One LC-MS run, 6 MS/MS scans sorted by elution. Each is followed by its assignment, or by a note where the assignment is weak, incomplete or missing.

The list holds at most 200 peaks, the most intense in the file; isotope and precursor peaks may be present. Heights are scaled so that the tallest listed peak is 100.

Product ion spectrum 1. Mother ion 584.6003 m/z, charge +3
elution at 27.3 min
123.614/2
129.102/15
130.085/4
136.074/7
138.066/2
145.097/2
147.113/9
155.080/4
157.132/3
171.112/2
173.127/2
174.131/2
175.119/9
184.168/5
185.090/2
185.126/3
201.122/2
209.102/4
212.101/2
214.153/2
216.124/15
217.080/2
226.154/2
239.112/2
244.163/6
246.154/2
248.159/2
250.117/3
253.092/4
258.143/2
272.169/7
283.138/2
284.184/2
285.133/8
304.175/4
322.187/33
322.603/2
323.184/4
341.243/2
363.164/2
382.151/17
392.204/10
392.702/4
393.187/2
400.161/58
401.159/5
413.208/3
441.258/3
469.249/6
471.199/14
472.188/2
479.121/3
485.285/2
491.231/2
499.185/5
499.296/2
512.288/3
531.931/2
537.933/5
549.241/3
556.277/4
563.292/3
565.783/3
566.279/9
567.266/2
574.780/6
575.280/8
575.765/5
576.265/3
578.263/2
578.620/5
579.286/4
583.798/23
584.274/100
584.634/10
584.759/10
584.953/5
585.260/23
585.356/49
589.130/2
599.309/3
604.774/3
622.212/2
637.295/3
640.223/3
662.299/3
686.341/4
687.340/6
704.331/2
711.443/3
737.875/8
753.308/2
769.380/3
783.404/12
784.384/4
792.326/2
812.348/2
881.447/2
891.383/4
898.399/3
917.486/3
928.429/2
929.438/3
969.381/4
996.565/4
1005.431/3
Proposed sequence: DQHN[Deamidated]GSLTDPSSVHEK
Certainty: 85%
PTMs: deamidation on N4
Share of listed intensity explained: 12%
Residues whose order the peaks leave open: D1-S6, T8-D9, H14-E15
Peak annotations: y1-H2O at 129.102, y1-NH3 at 130.085, y1 at 147.113, y2-H2O at 258.143, y7^2 at 392.204, y7^2+i at 392.702, y3 at 413.208, y9-H2O^2 at 491.231, y4 at 512.288, y5 at 599.309, b6-H2O at 622.212, b6 at 640.223, y6 at 686.341, b7 at 753.308, y7 at 783.404, b9 at 969.381

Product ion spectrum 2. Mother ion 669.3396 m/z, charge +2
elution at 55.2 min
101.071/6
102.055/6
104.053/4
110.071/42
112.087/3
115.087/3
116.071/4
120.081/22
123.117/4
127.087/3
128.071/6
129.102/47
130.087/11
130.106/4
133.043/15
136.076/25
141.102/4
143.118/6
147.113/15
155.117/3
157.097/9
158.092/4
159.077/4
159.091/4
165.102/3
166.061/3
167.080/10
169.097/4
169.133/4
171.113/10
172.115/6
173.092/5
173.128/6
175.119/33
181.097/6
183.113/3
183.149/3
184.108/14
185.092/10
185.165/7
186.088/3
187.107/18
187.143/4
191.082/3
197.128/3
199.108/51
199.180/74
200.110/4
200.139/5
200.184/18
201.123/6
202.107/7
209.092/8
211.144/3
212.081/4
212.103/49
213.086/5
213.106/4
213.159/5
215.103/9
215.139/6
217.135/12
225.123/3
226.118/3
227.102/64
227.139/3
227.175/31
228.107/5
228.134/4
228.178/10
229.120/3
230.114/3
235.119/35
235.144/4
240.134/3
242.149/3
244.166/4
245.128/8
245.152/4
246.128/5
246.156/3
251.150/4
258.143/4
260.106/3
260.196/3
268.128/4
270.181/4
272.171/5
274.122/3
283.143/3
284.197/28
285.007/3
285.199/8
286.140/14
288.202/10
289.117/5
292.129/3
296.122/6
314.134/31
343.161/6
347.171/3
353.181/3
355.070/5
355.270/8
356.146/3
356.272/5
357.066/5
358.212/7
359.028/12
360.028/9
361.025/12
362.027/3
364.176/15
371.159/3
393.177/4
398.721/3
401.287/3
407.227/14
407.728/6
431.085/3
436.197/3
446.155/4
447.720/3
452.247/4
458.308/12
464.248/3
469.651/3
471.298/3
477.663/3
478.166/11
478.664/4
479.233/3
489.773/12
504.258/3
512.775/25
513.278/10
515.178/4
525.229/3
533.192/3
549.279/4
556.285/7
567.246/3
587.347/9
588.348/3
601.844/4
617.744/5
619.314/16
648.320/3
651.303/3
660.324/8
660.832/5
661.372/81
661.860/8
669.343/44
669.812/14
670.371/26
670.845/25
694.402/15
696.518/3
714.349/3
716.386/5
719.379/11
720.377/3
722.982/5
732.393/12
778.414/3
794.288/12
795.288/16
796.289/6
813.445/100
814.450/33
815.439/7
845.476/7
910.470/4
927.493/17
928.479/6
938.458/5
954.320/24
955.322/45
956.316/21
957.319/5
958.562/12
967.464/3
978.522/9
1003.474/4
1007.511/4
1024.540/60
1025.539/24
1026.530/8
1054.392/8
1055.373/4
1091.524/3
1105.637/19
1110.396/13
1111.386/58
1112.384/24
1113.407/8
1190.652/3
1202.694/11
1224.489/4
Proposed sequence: [Delta:H(2)C(2)]-EASPNPEEGIIR
Certainty: 60%
Peak annotations: imm(E) at 102.055, imm(R-NH3) at 112.087, a1 at 128.071, y1-NH3 at 158.092, y1 at 175.119, a2 at 199.108, a2+i at 200.110, b2-H2O at 209.092, b2 at 227.102, b2+i at 228.107, internal GII at 284.197, internal GII+i at 285.199, a3 at 286.140, y2 at 288.202, b3-H2O at 296.122, b3 at 314.134, internal PEE at 356.146, b4-H2O at 393.177, y3 at 401.287, y7^2 at 407.227, y7^2+i at 407.728, y4 at 458.308, y8^2 at 464.248, y9-NH3^2 at 504.258, y9^2 at 512.775, y9^2+i at 513.278, b5 at 525.229, y10^2 at 556.285, y5 at 587.347, y5+i at 588.348, y6 at 716.386, y7 at 813.445, y7+i at 814.450, y8 at 927.493, y9-NH3 at 1007.511, y9 at 1024.540, y9+i at 1025.539

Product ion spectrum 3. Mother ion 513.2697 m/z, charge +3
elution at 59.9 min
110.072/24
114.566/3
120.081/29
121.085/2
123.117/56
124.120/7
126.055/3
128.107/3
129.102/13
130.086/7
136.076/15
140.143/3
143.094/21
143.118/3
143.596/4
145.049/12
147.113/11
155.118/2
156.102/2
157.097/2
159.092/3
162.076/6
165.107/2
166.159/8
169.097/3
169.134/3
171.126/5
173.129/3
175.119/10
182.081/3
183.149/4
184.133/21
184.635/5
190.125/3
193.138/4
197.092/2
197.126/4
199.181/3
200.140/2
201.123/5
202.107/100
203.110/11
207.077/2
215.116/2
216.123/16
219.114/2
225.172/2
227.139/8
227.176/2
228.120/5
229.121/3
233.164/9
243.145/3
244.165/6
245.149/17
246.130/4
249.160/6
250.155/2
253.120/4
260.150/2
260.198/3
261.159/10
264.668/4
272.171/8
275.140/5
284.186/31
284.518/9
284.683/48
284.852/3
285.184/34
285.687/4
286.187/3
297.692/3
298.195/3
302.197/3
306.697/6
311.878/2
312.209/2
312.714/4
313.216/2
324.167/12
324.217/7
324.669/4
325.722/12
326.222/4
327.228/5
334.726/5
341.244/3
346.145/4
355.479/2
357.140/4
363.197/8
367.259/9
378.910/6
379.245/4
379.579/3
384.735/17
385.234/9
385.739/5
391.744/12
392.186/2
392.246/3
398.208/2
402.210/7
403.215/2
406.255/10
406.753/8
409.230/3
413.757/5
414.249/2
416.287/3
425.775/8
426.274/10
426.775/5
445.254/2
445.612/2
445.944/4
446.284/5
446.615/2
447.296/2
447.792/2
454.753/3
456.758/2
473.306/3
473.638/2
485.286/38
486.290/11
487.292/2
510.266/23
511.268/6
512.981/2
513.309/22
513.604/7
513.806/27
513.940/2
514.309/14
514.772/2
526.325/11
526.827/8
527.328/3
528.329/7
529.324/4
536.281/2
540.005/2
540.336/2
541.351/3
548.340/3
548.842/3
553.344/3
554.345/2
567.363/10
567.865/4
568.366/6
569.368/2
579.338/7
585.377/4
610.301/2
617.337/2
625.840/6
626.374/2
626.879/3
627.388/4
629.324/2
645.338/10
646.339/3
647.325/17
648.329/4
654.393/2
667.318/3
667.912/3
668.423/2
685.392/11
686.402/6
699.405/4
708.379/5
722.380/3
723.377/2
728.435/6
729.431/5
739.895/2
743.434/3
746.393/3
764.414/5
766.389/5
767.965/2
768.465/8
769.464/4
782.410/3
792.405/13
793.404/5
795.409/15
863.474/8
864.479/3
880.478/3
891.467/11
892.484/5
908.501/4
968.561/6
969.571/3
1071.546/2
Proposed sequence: no reliable match

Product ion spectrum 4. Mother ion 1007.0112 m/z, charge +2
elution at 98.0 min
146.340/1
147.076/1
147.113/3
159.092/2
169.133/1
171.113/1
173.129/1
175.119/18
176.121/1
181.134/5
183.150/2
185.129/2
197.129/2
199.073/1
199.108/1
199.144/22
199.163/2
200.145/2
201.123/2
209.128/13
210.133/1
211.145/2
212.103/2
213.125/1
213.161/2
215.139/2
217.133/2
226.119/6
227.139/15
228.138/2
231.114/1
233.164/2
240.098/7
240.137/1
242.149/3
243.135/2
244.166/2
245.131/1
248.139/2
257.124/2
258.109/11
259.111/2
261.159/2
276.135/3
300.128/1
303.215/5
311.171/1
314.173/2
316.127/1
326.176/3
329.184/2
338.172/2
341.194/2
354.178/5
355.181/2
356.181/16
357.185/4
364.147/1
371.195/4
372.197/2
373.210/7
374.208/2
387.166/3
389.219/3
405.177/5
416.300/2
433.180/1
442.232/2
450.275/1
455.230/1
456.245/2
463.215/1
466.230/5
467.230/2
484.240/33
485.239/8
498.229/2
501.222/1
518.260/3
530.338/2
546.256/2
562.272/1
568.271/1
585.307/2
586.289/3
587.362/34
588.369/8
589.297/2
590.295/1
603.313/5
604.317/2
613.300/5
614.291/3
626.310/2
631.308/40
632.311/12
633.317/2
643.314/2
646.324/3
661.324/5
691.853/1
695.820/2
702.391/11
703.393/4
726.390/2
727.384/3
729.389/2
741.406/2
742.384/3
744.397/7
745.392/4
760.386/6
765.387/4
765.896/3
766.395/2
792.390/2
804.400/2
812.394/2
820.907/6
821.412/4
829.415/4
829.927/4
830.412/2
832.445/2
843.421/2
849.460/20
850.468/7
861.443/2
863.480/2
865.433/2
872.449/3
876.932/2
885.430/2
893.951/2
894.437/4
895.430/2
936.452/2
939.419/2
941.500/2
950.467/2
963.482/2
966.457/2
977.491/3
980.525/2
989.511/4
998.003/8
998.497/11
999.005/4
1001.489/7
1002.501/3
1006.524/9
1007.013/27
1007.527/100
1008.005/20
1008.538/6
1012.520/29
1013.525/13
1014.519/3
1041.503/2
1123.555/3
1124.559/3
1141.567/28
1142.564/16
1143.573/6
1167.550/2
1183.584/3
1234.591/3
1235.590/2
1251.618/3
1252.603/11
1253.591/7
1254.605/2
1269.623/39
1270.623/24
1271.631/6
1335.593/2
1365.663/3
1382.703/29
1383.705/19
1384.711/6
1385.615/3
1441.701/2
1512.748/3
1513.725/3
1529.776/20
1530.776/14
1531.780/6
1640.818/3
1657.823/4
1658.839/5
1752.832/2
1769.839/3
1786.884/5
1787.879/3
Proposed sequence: [Acetyl]-ALEQFLQEYFDGNLKR
Certainty: 80%
Peak annotations: y1 at 175.119, y1+i at 176.121, a2 at 199.144, a2+i at 200.145, b2-H2O at 209.128, b2-H2O+i at 210.133, internal LE-CO at 215.139, b2 at 227.139, internal FL-CO at 233.164, internal EQ-H2O at 240.098, internal LQ at 242.149, internal LE at 243.135, internal QF-CO at 248.139, internal EQ at 258.109, internal EQ+i at 259.111, internal FL at 261.159, internal QF at 276.135, y2 at 303.215, b3-H2O at 338.172, b3 at 356.181, b3+i at 357.185, internal LEQ at 371.195, internal LEQ+i at 372.197, internal EQF-H2O at 387.166, internal QFL at 389.219, internal EQF at 405.177, y3 at 416.300, a4 at 456.245, b4-H2O at 466.230, b4-H2O+i at 467.230, b4 at 484.240, b4+i at 485.239, internal LEQF at 518.260, y4 at 530.338, y9-H2O^2 at 562.272, y5 at 587.362, y5+i at 588.369, a5 at 603.313, a5+i at 604.317, b5-H2O at 613.300, b5-NH3 at 614.291, y10-H2O^2 at 626.310, b5 at 631.308, b5+i at 632.311, b5+2i at 633.317, y11^2 at 691.853, y6 at 702.391, y6+i at 703.393, b6-H2O at 726.390, b6 at 744.397, y12^2 at 765.387, y13-NH3^2 at 820.907, y13-NH3^2+i at 821.412, y13^2 at 829.415, y7-NH3 at 832.445, y7 at 849.460, y7+i at 850.468, b7 at 872.449, y14-NH3^2 at 885.430, y14^2 at 893.951, p-H2O^2 at 998.003, p-NH3^2 at 998.497, p-NH3^2+i at 999.005, b8 at 1001.489, b8+i at 1002.501, p^2 at 1007.013, y8 at 1012.520, y8+i at 1013.525, y9-H2O at 1123.555, y9-H2O+i at 1124.559, y9 at 1141.567, y9+i at 1142.564, y9+2i at 1143.573, y10-H2O at 1251.618, y10-NH3 at 1252.603, y10 at 1269.623, y10+i at 1270.623, y10+2i at 1271.631, y11-NH3 at 1365.663, y11 at 1382.703, y11+i at 1383.705, y11+2i at 1384.711, y12-NH3 at 1512.748, y12 at 1529.776, y12+i at 1530.776, y12+2i at 1531.780, y13-NH3 at 1640.818, y13 at 1657.823, y13+i at 1658.839, y14-NH3 at 1769.839, y14 at 1786.884, y14+i at 1787.879

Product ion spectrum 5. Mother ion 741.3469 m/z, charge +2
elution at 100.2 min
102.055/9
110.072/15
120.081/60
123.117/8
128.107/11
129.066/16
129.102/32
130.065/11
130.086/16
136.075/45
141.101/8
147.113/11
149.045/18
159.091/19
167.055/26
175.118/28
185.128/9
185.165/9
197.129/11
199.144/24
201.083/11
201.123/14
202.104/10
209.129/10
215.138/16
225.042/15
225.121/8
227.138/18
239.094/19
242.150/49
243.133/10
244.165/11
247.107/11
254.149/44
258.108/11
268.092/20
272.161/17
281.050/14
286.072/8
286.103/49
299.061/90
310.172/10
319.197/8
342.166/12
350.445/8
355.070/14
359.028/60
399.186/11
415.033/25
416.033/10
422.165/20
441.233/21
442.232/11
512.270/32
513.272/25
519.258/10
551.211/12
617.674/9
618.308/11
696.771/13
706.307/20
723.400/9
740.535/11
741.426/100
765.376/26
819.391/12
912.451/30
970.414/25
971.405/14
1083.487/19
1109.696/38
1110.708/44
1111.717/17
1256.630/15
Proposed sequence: [Acetyl]-NELLEEFMDTAK
Certainty: 35%
Peak annotations: imm(E) at 102.055, imm(F) at 120.081, a1 at 129.066, y1-H2O at 129.102, y1-NH3 at 130.086, y1 at 147.113, y2-NH3 at 201.123, a2 at 258.108, b2-H2O at 268.092, b2 at 286.103, y3 at 319.197, b3 at 399.186, b4 at 512.270, y8 at 970.414

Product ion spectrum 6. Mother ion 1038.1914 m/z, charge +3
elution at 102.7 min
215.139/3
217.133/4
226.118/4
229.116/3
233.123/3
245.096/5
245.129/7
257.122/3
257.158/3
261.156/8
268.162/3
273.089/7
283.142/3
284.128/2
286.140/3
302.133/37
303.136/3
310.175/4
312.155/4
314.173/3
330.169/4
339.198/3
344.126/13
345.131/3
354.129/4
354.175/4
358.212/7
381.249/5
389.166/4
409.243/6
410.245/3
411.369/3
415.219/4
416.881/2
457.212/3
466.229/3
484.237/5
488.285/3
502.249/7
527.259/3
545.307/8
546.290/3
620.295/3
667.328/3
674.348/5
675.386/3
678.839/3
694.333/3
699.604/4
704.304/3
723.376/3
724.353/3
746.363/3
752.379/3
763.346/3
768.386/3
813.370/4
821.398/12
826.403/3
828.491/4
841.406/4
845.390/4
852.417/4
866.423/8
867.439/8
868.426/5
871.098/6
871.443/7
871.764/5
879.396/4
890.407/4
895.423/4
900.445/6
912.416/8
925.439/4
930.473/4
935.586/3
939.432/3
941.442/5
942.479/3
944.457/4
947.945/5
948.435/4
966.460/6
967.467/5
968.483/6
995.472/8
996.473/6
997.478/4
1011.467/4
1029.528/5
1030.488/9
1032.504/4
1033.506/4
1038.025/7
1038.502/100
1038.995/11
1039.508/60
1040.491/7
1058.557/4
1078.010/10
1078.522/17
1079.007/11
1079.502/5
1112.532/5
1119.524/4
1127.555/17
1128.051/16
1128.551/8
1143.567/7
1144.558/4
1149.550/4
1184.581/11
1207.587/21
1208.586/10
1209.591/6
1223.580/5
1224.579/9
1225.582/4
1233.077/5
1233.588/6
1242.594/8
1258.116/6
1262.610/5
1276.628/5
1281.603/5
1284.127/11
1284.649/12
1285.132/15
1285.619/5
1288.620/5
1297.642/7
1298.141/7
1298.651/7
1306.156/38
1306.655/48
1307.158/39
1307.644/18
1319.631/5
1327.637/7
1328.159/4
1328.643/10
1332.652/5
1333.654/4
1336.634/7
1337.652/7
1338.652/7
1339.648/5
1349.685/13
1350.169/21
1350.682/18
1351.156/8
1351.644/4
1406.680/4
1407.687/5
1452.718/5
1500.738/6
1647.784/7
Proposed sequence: TAELSPFIVFIAPTDQGTQTEALQQLQK + a potassium ion in place of a proton (+37.956 Da) (site open)
Certainty: 40%
Peak annotations: y2-H2O at 257.158, b3-H2O at 284.128, b3 at 302.133, b3+i at 303.136, y5-NH3^2 at 314.173, internal PFI at 358.212, b4 at 415.219, b5-H2O at 484.237, b5 at 502.249, b7 at 746.363, y14^2 at 813.370, y7 at 828.491, y16^2 at 912.416, y17-NH3^2 at 939.432, y17^2 at 947.945, y18-H2O^2 at 995.472, p-NH3^3 at 1032.504, y19^2 at 1078.010, y9-H2O at 1078.522, y20^2 at 1127.555, y20^2+i at 1128.051, y20^2+2i at 1128.551, y10-NH3 at 1207.587, y10-NH3+i at 1208.586, y10-NH3+2i at 1209.591, y10 at 1224.579, y10+i at 1225.582, y23-NH3^2 at 1297.642, y23-NH3^2+i at 1298.141, y23-NH3^2+2i at 1298.651, y23^2 at 1306.156, y23^2+i at 1306.655, y23^2+2i at 1307.158, y24^2 at 1349.685

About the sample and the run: Sample species: Mus musculus. The sample: strain: C57BL/6; material: jejunum enterocytes. Protein cleavage by trypsin. Fragmented using HCD.